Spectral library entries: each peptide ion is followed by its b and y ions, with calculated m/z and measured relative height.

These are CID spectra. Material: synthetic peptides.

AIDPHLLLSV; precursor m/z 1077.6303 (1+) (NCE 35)
(534.2671,0.040) <b5>
(544.3705,0.010) <y5>
(647.3511,0.230) <b6>
(681.4294,0.030) <y6>
(760.4352,0.570) <b7>
(778.4822,1.000) <y7>
(873.5193,0.730) <b8>
(893.5091,0.030) <y8>
(960.5513,0.350) <b9>

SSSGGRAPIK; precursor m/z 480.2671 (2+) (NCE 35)
(147.1128,0.160) <y1>
(175.0713,0.110) <b2>
(260.1969,0.020) <y2>
(262.1034,0.020) <b3>
(302.1459,0.020) <b7++>
(349.7190,0.130) <y7++>
(350.6723,0.080) <b8++>
(357.2496,0.120) <y3>
(376.1463,0.030) <b5>
(393.2350,1.000) <y8++>
(407.2143,0.080) <b9++>
(428.2867,0.090) <y4>
(436.7511,0.340) <y9++>
(532.2474,0.100) <b6>
(584.3879,0.030) <y5>
(603.2845,0.170) <b7>
(641.4093,0.110) <y6>
(698.4308,0.340) <y7>
(700.3373,0.050) <b8>
(785.4628,0.530) <y8>
(813.4213,0.960) <b9>
(872.4948,0.010) <y9>

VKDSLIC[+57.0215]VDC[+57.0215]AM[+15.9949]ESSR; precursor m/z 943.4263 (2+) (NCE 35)
(343.1976,0.051) <b3>
(349.1830,0.077) <y3>
(478.2256,0.051) <y4>
(515.7655,0.077) <b9++>
(543.3137,0.103) <b5>
(625.2610,0.077) <y5>
(656.3978,0.308) <b6>
(696.2981,0.051) <y6>
(769.3384,0.051) <b13++>
(772.3311,0.026) <y13++>
(816.4284,0.154) <b7>
(829.8445,0.051) <y14++>
(856.3287,0.590) <y7>
(893.8920,0.103) <y15++>
(915.4968,0.461) <b8>
(971.3557,0.564) <y8>
(1030.5238,0.487) <b9>
(1070.4241,0.308) <y9>
(1230.4547,1.000) <y10>
(1261.5916,0.051) <b11>
(1343.5388,0.461) <y11>
(1408.6270,0.051) <b12>
(1456.6229,0.051) <y12>
(1537.6696,0.051) <b13>
(1543.6549,0.154) <y13>
(1658.6819,0.128) <y14>

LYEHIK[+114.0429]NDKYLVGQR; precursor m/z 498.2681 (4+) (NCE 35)
(230.1373,0.010) <y4++>
(277.1547,0.070) <b2>
(338.1785,0.020) <b7+++>
(360.1990,0.180) <y3>
(368.2110,0.020) <y6++>
(432.2585,0.030) <y7++>
(445.5774,0.020) <y10+++>
(449.7427,0.040) <b6++>
(459.2674,0.140) <y4>
(473.5736,0.020) <b10+++>
(483.2720,0.060) <y11+++>
(489.7720,0.070) <y8++>
(506.7642,0.010) <b7++>
(511.2683,0.060) <b11+++>
(528.9584,0.110) <y12+++>
(543.2562,0.020) <b4>
(544.2911,0.050) <b12+++>
(546.7935,0.080) <y9++>
(563.2983,0.020) <b13+++>
(564.2776,0.020) <b8++>
(572.3515,1.000) <y5>
(605.9844,0.010) <b14+++>
(626.3270,0.990) <y14+++>
(628.3251,0.070) <b9++>
(656.3402,0.010) <b5>
(667.8624,0.040) <y10++>
(709.8568,0.040) <b10++>
(724.4044,0.030) <y11++>
(735.4148,0.030) <y6>
(766.3988,0.040) <b11++>
(792.9339,0.020) <y12++>

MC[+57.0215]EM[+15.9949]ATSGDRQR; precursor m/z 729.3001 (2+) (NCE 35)
(292.0784,0.056) <b2>
(303.1775,0.194) <y2>
(421.1210,0.097) <b3>
(445.7256,0.042) <y8++>
(459.2786,1.000) <y3>
(519.2433,0.389) <y9++>
(568.1564,0.056) <b4>
(574.3056,0.014) <y4>
(578.2150,0.167) <b10++>
(583.7646,0.083) <y10++>
(631.3270,0.056) <y5>
(639.1935,0.083) <b5>
(642.2443,0.014) <b11++>
(740.2412,0.042) <b6>
(819.4067,0.042) <y7>
(827.2732,0.042) <b7>
(890.4438,0.028) <y8>
(999.3217,0.417) <b9>
(1037.4792,0.278) <y9>
(1155.4227,0.083) <b10>
(1283.4813,0.125) <b11>

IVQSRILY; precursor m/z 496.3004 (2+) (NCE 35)
(182.0812,0.550) <y1>
(213.1598,0.180) <b2>
(282.6788,0.020) <y4++>
(292.6794,0.090) <b5++>
(295.1652,0.170) <y2>
(326.1949,0.020) <y5++>
(341.2183,0.100) <b3>
(349.2214,0.090) <b6++>
(390.2242,0.260) <y6++>
(405.7634,0.950) <b7++>
(408.2493,0.060) <y3>
(428.2504,0.040) <b4>
(439.7584,0.160) <y7++>
(564.3504,0.050) <y4>
(584.3515,0.100) <b5>
(651.3824,0.170) <y5>
(697.4355,0.410) <b6>
(779.4410,0.490) <y6>
(810.5196,1.000) <b7>
(878.5094,0.030) <y7>